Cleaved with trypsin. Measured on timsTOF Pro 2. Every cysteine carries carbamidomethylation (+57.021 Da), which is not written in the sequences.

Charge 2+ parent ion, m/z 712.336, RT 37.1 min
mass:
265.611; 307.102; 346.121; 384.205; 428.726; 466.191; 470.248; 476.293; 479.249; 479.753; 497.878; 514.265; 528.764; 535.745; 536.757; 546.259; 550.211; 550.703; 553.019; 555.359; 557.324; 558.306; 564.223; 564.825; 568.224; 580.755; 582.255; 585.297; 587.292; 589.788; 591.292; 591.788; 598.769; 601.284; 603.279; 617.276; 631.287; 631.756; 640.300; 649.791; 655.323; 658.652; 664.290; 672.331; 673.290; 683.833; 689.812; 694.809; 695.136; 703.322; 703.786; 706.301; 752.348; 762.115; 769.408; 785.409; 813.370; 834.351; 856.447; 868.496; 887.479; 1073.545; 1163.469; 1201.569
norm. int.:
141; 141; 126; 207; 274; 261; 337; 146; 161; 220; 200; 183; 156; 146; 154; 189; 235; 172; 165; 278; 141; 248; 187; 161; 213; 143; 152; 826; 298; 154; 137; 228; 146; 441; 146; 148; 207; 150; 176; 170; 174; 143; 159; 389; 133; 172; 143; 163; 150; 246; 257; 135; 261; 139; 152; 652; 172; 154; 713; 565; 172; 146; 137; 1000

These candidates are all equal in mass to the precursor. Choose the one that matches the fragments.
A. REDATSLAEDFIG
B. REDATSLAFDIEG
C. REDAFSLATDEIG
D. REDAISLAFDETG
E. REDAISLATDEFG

Candidate E.

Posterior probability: 99%
Annotated peaks:
* 346.121 = internal TDE
* 384.205 = b7-H2O²⁺
* 428.726 = b8²⁺
* 470.248 = b9-H2O²⁺
* 479.249 = b9²⁺
* 536.757 = b10²⁺
* 550.211 = y5-H2O
* 568.224 = y5
* 585.297 = b5
* 601.284 = b11²⁺
* 672.331 = b6
* 703.322 = p-H2O²⁺
* 752.348 = y7
* 785.409 = b7
* 856.447 = b8
* 1201.569 = b11